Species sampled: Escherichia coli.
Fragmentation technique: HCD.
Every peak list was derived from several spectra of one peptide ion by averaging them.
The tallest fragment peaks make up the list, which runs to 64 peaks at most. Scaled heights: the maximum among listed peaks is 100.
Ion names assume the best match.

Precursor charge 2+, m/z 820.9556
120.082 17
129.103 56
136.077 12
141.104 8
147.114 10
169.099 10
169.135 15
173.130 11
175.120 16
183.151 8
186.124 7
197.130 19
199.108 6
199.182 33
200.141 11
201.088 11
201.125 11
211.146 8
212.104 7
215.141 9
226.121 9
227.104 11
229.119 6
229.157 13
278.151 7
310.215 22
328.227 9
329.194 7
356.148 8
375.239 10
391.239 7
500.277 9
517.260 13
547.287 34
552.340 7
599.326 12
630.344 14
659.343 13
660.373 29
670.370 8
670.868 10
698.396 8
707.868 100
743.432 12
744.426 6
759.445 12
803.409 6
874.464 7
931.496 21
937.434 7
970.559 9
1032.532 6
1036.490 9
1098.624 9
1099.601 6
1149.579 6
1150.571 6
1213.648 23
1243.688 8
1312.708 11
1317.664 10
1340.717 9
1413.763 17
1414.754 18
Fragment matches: 175.120 is y1, 329.194 is y3, 517.260 is y5, 630.344 is y6, 743.432 is y7, 970.559 is y9, 1099.601 is y10, 1414.754 is y13, 707.868 is y13(2+), 328.227 is b3, 310.215 is b3-18, 199.182 is a2, 744.426 is y7 iso1
Top candidate: IITVDQ[Deamidated]NLILGMGPR, probable
Modified residues: deamidation on Q6 | Elemental formula: C72H125N19O22S | Calculated mass: 1639.8967 Da | Share of listed intensity explained: 30%